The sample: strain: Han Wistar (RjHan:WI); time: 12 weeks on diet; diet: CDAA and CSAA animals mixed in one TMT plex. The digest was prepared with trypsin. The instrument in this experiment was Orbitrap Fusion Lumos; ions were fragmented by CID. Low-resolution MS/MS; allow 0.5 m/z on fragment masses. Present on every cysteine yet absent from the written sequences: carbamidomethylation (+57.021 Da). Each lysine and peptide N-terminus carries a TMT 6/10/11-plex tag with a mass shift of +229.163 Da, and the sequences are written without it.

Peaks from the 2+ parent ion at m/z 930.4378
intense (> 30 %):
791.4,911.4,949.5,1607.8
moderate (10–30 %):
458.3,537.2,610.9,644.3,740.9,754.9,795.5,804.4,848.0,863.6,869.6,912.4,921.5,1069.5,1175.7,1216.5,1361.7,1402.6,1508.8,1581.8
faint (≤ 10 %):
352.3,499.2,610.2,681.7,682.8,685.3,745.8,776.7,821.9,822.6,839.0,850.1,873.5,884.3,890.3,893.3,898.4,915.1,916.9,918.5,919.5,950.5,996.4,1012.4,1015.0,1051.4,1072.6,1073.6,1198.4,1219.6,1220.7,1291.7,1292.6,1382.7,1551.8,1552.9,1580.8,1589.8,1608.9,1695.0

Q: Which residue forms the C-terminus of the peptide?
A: Methionine (M)

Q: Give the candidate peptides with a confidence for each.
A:
#1 DIWFGTPEGEFVSM(+15.99) (prob. 0.99)

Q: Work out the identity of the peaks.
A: 352.3 (y(3)) | 458.3 (b(2)) | 499.2 (y(4)) | 610.2 (y(5)-H2O) | 644.3 (b(3)) | 685.3 (y(6)) | 791.4 (b(4)) | 893.3 (y(8)-H2O) | 911.4 (y(8)) | 912.4 (y(8) isotope) | 949.5 (b(6)) | 950.5 (b(6) isotope) | 1012.4 (y(9)) | 1051.4 (y(10)-H2O) | 1069.5 (y(10)) | 1175.7 (b(8)) | 1216.5 (y(11)) | 1361.7 (b(10)) | 1402.6 (y(12)) | 1508.8 (b(11)) | 1589.8 (b(12)-H2O) | 1607.8 (b(12)) | 1608.9 (b(12) isotope) | 1695.0 (b(13))

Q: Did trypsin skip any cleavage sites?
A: No site was missed.

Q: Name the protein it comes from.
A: Malate dehydrogenase, cytoplasmic (Mdh1, O88989), residues 256 to 269.

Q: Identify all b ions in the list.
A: b2, b3, b4, b6, b8, b10, b11, b12 and b13.